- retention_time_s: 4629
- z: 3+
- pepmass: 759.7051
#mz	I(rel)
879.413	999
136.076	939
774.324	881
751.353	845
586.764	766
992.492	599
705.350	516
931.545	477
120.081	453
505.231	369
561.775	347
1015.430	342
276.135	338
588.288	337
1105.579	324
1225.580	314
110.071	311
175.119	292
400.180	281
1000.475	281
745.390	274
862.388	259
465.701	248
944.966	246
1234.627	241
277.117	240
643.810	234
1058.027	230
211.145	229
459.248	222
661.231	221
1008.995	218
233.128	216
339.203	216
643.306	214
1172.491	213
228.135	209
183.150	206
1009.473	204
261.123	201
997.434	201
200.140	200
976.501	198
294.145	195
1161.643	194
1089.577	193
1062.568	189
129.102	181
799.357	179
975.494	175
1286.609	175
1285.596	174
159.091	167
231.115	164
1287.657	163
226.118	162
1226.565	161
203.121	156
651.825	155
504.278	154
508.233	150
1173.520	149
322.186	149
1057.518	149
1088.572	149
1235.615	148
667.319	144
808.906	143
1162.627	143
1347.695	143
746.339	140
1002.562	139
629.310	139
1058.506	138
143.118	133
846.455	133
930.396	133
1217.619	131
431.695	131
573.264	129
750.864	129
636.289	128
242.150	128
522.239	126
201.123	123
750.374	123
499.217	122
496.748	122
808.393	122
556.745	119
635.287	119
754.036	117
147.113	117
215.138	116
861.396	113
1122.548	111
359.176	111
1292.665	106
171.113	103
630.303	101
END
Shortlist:
1. YPQC(+57.02)LHMLELLQYEHFR (high)
PTMs: carbamidomethylation on C4 | Explained intensity: 50% | Residues whose order the peaks leave open: C4-L5
Labelled peaks: 110.071 Imm-H | 120.081 Imm-F | 136.076 Imm-Y | 175.119 y1 | 226.118 internal PQ | 233.128 a2 | 242.150 internal LQ | 261.123 b2 | 322.186 y2 | 400.180 b6++ | 431.695 y6-NH3++ | 459.248 y3 | 465.701 b7++ | 496.748 y7++ | 522.239 b8++ | 586.764 b9++ | 588.288 y4 | 636.289 internal PQC(+57.02)LH | 643.306 b10++ | 643.810 b10++ iso1 | 705.350 y16+++ | 751.353 y5 | 754.036 p-NH3+++ | 799.357 b6 | 808.393 y12++ | 861.396 y6-H2O | 862.388 y6-NH3 | 879.413 y6 | 930.396 b7 | 944.966 y14++ | 992.492 y7 | 1000.475 y15-NH3++ | 1008.995 y15++ | 1057.518 y16++ | 1058.027 y16++ iso1 | 1105.579 y8 | 1234.627 y9 | 1285.596 b10 | 1286.609 b10 iso1 | 1347.695 y10

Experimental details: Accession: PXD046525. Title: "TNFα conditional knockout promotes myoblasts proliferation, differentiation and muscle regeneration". Organism(s): Mus musculus. Conditions of this sample: material: primary myoblasts; genotype: floxed control (Tnf flox); time: 2 days differentiation; extract: nuclear protein fraction. Protease used: trypsin. Fragment spectra were generated by HCD and measured on Orbitrap Exploris 480.